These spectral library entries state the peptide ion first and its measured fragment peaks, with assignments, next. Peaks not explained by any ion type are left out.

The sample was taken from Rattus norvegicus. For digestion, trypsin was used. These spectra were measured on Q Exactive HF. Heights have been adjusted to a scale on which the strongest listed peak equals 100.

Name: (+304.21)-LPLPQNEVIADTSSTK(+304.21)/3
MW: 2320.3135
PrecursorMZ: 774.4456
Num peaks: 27
157.134 6 int IA-CO
185.129 13 int IA
226.119 10 int PQ
244.093 8 int NE
284.197 12 int VIA
305.215 5 whole tag
340.162 12 int PQN
418.299 29 b1+
451.320 31 y1+
469.204 23 int PQNE
515.351 4 b2+
552.368 15 y2+
568.273 6 int PQNEV
600.441 8 a3+
628.436 100 b3+
639.400 18 y3+
679.342 4 int PLPQNE
726.433 15 y4+
827.480 12 y5+
853.547 17 b5+
942.508 15 y6+
967.591 10 b6+
995.534 5 y7-H2O+
1013.544 18 y7+
1096.633 52 b7+
1126.629 10 y8+
1195.702 12 b8+
Confidence: near certain, 99%

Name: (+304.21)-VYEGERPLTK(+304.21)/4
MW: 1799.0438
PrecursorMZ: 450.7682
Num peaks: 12
305.215 6 whole tag
343.172 4 int GER
472.215 6 int EGER
539.352 5 a2+
552.368 18 y2+
567.347 18 b2+
762.505 24 y4+
918.606 7 y5+
1047.650 5 y6+
1104.670 74 y7+
1215.701 19 y8-H2O+
1233.713 100 y8+
Confidence: near certain, 99%

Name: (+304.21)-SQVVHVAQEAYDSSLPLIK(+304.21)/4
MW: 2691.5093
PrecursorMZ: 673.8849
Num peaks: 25
110.071 28 immonium H
136.076 39 immonium Y
183.149 35 int LP-CO
211.144 26 int LP
305.215 16 whole tag
387.774 14 y4++
451.320 90 y1+
564.404 66 y2+
619.374 14 b3+
677.487 26 y3+
718.443 38 b4+
774.542 63 y4+
855.501 62 b5+
954.570 40 b6+
1025.607 40 b7+
1153.666 46 b8+
1254.714 10 a9+
1282.708 93 b9+
1353.746 100 b10+
1488.813 10 a11+
1516.809 18 b11+
1631.835 41 b12+
1700.856 16 b13-H2O+
1718.867 8 b13+
1787.888 25 b14-H2O+
Confidence: near certain, 99%